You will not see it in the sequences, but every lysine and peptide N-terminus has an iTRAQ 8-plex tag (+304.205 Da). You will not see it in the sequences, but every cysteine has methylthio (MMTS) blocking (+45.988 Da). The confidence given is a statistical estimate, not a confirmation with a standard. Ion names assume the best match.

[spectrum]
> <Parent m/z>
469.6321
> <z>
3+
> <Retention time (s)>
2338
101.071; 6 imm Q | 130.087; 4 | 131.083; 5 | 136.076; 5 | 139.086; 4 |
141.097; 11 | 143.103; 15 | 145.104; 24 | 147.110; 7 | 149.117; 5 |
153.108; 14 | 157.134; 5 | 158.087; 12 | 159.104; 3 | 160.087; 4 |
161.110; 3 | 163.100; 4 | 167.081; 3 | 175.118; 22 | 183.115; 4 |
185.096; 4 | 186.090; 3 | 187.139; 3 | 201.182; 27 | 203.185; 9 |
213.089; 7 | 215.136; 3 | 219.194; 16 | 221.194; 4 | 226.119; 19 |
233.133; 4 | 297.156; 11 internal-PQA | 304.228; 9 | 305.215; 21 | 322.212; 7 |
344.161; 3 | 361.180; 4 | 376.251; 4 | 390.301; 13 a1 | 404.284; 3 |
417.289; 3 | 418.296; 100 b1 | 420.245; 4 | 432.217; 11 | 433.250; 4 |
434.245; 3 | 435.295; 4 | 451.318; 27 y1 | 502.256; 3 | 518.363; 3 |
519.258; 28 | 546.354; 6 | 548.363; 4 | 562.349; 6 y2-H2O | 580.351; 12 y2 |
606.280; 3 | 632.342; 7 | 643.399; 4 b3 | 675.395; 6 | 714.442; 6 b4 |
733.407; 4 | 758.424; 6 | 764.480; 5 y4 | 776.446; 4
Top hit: IPQALEK
Estimated confidence: almost certain
Mass error: -0.7 ppm | Intensity explained: 32% | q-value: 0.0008 | Protein: Splicing factor 3B subunit 2 (SF3B2, Q13435) | Protein's organism: Homo sapiens | Observed mass: 1405.874 Da

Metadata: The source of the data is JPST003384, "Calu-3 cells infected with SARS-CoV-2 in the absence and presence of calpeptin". organism=Homo sapiens. Experimental condition: strain: Calu-3; material: cells. Digestion enzyme: trypsin. The mass spectrometer used for acquisition was TripleTOF 5600.